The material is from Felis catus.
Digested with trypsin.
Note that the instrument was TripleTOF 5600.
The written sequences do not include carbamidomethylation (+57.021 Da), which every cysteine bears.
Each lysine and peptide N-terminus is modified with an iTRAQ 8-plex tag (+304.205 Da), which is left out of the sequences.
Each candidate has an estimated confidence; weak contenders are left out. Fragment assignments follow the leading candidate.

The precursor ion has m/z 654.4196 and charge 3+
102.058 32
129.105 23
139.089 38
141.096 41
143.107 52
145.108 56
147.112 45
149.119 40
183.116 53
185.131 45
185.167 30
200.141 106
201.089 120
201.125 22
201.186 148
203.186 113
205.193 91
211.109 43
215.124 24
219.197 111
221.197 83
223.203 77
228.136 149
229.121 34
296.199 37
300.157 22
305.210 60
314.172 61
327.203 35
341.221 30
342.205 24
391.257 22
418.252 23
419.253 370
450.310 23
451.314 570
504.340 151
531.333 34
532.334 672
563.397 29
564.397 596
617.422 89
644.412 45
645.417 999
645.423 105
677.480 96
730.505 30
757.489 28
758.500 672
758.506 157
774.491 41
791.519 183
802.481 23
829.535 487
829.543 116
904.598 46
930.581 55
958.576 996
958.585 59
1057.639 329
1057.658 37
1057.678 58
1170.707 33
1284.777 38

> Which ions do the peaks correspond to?
y1 at 451.314, y2 at 564.397, y3 at 677.480, y4 at 791.519, y5 at 904.598, b1 at 419.253, b2 at 532.334, b3 at 645.423, b4 at 758.506, b5 at 829.543, b6 at 958.585, b7 at 1057.658, b9 at 1284.777, y4-17 at 774.491, a1 at 391.257, a2 at 504.340, a3 at 617.422, a4 at 730.505, a6 at 930.581, internal LAE at 314.172, internal VIN at 327.203, cleaved tag at 305.210

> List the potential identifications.
NLLLAEVINIIK - 99%

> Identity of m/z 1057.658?
m/z 1057.658 is labelled b7, which refers to the first 7 residues (NLLLAEV), charge 1+.

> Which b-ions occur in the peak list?
b1, b2, b3, b4, b5, b6, b7 and b9.

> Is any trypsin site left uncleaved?
No site was missed.

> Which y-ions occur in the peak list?
y1, y2, y3, y4 and y5.